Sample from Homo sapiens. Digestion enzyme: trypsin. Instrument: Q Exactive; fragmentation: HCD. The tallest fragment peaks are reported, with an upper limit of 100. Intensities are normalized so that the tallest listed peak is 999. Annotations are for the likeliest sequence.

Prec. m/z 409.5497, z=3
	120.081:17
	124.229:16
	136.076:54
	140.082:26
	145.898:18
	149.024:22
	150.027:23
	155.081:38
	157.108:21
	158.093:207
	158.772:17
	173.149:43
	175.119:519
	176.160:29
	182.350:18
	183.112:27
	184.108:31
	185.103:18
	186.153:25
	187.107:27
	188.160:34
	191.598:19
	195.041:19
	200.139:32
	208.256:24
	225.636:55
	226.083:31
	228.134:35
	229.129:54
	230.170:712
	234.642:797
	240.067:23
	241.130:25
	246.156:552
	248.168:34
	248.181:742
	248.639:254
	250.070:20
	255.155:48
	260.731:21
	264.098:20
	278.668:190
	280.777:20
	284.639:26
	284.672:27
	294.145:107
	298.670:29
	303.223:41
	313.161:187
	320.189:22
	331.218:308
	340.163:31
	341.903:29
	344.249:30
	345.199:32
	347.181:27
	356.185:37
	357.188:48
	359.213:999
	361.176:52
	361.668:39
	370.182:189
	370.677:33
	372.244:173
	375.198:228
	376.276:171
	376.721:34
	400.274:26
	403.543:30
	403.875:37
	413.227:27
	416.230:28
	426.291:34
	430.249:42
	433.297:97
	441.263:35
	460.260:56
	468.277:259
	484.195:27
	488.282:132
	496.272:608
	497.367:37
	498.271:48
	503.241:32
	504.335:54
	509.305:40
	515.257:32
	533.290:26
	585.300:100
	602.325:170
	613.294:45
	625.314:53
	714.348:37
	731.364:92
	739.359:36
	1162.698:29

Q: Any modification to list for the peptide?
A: Yes. On the peptide: a TMT 6/10/11-plex tag on the N-terminus.

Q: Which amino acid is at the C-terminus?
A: R = arginine.

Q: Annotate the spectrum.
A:
b1	359.213
cleaved tag	230.170
b2	496.272
y2	246.156
y1	175.119
a1	331.218
a2	468.277
b2^2+	248.639
y3	375.198
y1-17	158.093
b4^2+	370.182
b3^2+	313.161
y5	602.325
y4	488.282
y5-17	585.300
y6	731.364
y2-17	229.129
b3	625.314
b4-18^2+	361.176
y3-18	357.188
b4-17^2+	361.668
y6-17	714.348
prec-17^3+	403.875
b4	739.359
int. NL	228.134
int. NL-28	200.139
prec-18^3+	403.543
y1-18	157.108

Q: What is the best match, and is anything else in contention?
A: (+229.16)-EHENLEAR
Chance of being right: 99%

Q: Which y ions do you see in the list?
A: y1, y2, y3, y4, y5 and y6.